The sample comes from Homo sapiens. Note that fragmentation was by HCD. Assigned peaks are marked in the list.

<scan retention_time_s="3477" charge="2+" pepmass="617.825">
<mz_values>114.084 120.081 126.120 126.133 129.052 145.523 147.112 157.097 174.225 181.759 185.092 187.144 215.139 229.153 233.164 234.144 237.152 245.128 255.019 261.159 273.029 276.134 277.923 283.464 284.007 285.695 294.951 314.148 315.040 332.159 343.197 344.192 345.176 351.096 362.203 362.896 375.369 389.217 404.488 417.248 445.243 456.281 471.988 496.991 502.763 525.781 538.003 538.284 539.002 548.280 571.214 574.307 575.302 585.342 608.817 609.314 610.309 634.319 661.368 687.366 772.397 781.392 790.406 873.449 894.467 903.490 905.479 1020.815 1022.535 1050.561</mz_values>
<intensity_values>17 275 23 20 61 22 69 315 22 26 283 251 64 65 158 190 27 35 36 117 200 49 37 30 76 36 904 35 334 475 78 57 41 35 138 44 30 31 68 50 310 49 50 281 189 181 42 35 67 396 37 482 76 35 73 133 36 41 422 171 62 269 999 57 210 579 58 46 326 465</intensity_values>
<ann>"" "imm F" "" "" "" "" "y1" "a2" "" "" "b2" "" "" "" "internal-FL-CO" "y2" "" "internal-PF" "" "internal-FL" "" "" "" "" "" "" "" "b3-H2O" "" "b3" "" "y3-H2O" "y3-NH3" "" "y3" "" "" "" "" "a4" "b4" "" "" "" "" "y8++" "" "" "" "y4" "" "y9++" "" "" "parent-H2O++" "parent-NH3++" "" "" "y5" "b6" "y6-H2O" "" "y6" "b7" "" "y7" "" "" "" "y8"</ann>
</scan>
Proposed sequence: SPFLELWQSK 99%
Modifications: none; Formula: C59H87N13O16; Intensity explained: 60%; Cleavages seen: 9 of 9; Protein: Mechanosensitive cation channel TMEM63A (TMEM63A, O94886); Order not fixed by the main ion series: none